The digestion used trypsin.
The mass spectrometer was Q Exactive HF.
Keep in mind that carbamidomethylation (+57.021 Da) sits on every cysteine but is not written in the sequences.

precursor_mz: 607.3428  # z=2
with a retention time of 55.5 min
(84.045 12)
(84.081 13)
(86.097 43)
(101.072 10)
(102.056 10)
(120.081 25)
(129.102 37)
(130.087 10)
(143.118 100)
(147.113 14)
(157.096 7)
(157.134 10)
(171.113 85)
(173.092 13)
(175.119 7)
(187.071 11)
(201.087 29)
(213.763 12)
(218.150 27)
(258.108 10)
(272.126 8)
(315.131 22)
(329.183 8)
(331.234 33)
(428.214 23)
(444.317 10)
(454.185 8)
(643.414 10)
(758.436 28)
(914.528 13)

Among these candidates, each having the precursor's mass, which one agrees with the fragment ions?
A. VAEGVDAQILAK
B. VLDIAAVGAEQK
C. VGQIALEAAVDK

Answer: A
Matching b and y ions: 8 for A, 1 for B and 2 for C.

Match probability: 0.99
Peak annotations:
Imm-E-H2O 84.045
Imm-K-NH3 84.081
Imm-L/I 86.097
Imm-Q 101.072
Imm-E 102.056
y1-H2O 129.102
y1-NH3 130.087
a2 143.118
y1 147.113
int. GV 157.096
b2 171.113
int. AE-CO 173.092
int. EG 187.071
int. AE 201.087
y2 218.150
int. AEG 258.108
int. GVD 272.126
int. DAQ 315.131
y3 331.234
int. DAQI 428.214
y4 444.317
y6 643.414
y7 758.436
y9 914.528